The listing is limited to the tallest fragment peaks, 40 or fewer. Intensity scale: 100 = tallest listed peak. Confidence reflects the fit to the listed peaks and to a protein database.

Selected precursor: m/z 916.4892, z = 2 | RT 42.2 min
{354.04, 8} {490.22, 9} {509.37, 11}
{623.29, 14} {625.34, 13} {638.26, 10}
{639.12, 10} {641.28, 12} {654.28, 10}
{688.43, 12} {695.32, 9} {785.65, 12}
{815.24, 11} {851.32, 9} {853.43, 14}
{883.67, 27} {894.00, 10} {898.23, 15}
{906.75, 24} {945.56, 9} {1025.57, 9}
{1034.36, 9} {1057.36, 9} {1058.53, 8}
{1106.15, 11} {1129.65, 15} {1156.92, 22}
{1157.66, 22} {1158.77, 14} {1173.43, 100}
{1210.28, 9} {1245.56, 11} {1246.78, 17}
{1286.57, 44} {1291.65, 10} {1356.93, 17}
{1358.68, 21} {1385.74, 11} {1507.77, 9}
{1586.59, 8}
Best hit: TTIMVIPTNEELMIAR
Confidence: 0.90
Matched intensity: 29%; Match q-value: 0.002; Neutral mass: 1830.964 Da
Explained peaks: y4 at 490.22, b6-H2O at 641.28, y10 at 1173.43, y11 at 1286.57, y12 at 1385.74, b14 at 1586.59

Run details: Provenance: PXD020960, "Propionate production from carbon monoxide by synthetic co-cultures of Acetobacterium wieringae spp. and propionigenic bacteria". Species in the dataset: Acetobacterium wieringae and Anaerotignum neopropionicum DSM 3847. Experimental condition: strain: Acetobacterium wieringae strain JM + Anaerotignum neopropionicum DSM 3847; material: cell pellet; treatment: carbon monoxide with 20 mM acetate; medium: basal medium with 1 mM formate, 0.1 g/L yeast extract, 20 mM acetate, CO/N2/CO2 (50:30:20) headspace; time: day 15; extract: SDS lysate, in-gel trypsin digest; fraction: gel slice 1. Proteins were digested with trypsin. The mass spectrometer used was LTQ Orbitrap, with CID as the fragmentation method. The fragment scans are low resolution (about ±0.5 m/z).